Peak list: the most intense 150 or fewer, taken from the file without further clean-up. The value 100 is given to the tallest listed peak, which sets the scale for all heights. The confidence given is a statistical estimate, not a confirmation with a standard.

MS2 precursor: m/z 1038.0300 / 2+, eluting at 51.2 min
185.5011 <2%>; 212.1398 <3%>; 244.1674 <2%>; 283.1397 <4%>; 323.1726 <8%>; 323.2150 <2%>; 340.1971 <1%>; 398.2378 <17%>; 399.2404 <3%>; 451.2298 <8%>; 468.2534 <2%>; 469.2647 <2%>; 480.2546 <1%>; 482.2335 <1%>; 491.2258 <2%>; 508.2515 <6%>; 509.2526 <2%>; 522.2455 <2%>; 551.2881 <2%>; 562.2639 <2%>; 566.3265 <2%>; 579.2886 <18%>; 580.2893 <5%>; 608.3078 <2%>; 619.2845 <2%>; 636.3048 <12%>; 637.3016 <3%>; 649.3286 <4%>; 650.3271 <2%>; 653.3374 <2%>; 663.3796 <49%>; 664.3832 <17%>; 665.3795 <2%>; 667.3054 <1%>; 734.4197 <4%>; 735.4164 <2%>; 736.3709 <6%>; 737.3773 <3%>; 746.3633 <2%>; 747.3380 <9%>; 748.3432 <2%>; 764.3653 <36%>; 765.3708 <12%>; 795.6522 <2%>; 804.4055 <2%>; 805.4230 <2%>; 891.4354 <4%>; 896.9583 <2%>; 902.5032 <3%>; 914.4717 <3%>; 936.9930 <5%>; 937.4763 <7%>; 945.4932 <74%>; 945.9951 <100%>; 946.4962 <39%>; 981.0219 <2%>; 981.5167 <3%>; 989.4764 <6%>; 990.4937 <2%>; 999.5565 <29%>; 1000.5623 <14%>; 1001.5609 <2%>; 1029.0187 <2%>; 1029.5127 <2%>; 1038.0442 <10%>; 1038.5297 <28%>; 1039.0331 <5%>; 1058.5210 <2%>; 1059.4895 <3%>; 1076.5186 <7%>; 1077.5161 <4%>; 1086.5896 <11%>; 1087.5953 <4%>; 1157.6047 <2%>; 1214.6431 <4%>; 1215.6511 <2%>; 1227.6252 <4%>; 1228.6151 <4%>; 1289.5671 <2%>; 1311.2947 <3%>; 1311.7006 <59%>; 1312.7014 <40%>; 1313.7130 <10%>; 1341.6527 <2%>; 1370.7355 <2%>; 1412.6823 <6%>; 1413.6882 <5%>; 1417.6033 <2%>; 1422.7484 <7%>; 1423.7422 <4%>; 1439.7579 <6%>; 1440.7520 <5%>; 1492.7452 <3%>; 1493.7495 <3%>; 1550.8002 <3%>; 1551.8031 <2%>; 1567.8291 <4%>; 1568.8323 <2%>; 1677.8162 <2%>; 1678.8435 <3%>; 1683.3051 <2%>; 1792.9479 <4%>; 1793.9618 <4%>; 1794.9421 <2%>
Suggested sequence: GGAPPQQQPGASPPAAPPAPGPK
Certainty: almost certain, 99%
Also possible: none
Elemental formula: C92H143N27O28; Share of listed intensity explained: 85%; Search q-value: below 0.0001; Stretches of unproven order: P5-Q6, G10-A11, P14-A15, P18-A19, P20-G21, P22-K23
Explained peaks: 244.1674 is y2, 283.1397 is b4, 323.1726 is PPQ internal, 398.2378 is y4, 399.2404 is y4 13C, 451.2298 is PPQQ internal, 480.2546 is a6, 482.2335 is PQQQ internal, 491.2258 is b6-17, 508.2515 is b6, 509.2526 is b6 13C, 566.3265 is y6, 579.2886 is PPQQQ internal, 580.2893 is PPQQQ internal 13C, 619.2845 is b7-17, 636.3048 is b7, 663.3796 is y7, 664.3832 is y7 13C, 734.4197 is y8, 735.4164 is y8 13C, 736.3709 is a8, 737.3773 is a8 13C, 746.3633 is b8-18, 747.3380 is b8-17, 748.3432 is b8-17 13C, 764.3653 is b8, 765.3708 is b8 13C, 896.9583 is y19^2+, 902.5032 is y10, 936.9930 is y20-17^2+, 945.4932 is y20^2+, 945.9951 is y20^2+ 13C, 946.4962 is y20^2+ 13C2, 981.0219 is y21^2+, 981.5167 is y21^2+ 13C, 989.4764 is b11, 999.5565 is y11, 1000.5623 is y11 13C, 1001.5609 is y11 13C2, 1029.0187 is precursor-18^2+, 1029.5127 is precursor-18^2+ 13C, 1059.4895 is b12-17, 1076.5186 is b12, 1077.5161 is b12 13C, 1086.5896 is y12, 1087.5953 is y12 13C, 1214.6431 is y14, 1215.6511 is y14 13C, 1311.7006 is y15, 1312.7014 is y15 13C, 1313.7130 is y15 13C2, 1341.6527 is b15, 1412.6823 is b16, 1413.6882 is b16 13C, 1422.7484 is y16-17, 1423.7422 is y16-17 13C, 1439.7579 is y16, 1440.7520 is y16 13C, 1550.8002 is y17-17, 1551.8031 is y17-17 13C, 1567.8291 is y17, 1568.8323 is y17 13C, 1677.8162 is b19, 1678.8435 is y18-17, 1792.9479 is y19, 1793.9618 is y19 13C

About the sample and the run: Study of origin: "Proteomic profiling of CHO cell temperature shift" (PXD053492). The sample was taken from Cricetulus griseus. Recorded for this sample: strain: CHO-K1 (monoclonal antibody producing); material: cells; medium: SFM-II; treatment: temperature shift to 31 °C. The proteins were cleaved with trypsin. Fragmentation: HCD; instrument: Orbitrap Eclipse.